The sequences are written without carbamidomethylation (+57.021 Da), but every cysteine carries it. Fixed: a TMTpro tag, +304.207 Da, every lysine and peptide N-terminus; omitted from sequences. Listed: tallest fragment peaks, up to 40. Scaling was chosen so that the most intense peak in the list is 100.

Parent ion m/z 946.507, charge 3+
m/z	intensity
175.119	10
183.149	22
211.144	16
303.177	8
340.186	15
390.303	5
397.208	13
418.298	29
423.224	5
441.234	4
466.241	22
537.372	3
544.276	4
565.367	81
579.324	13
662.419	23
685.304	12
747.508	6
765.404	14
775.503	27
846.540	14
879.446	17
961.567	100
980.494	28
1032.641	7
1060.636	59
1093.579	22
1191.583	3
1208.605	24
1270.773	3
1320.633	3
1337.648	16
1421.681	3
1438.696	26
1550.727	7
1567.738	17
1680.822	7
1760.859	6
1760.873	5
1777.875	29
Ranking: {"IFPIADVPLETEDLTNWLYQR": "99%"}
Chemical formula: C126[13C]7H202N28[15N]2O38; Calculated monoisotopic mass: 2836.4972 Da; Matched intensity: 97%; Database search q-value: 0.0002; Order not shown by the fragments: none
Labelled peaks:
175.119	10	y1
183.149	22	internal PI-CO
211.144	16	internal PI
303.177	8	y2
340.186	15	internal PLE
390.303	5	a1
397.208	13	internal PIAD
418.298	29	b1
423.224	5	?
441.234	4	internal PLET
466.241	22	y3
537.372	3	a2
544.276	4	?
565.367	81	b2
579.324	13	y4
662.419	23	b3
685.304	12	internal PLETED
747.508	6	a4
765.404	14	y5
775.503	27	b4
846.540	14	b5
879.446	17	y6
961.567	100	b6
980.494	28	y7
1032.641	7	a7
1060.636	59	b7
1093.579	22	y8
1191.583	3	y9-NH3
1208.605	24	y9
1270.773	3	b9
1320.633	3	y10-NH3
1337.648	16	y10
1421.681	3	y11-NH3
1438.696	26	y11
1550.727	7	?
1567.738	17	y12
1680.822	7	y13
1760.859	6	y14-NH3
1760.873	5	?
1777.875	29	y14

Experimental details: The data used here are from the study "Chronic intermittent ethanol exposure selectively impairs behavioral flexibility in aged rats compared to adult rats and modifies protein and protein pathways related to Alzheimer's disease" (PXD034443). The sample was obtained from Rattus norvegicus. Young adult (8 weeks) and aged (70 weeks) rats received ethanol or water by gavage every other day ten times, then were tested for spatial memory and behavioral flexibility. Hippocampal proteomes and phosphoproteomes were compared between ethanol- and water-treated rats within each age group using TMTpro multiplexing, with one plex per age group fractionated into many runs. The sample: material: hippocampus; time: aged (70 weeks old at start); tmt mix: ethanol gavage and water gavage rats; fraction: 9. The sample was digested using trypsin. Note that the instrument was Q Exactive HF.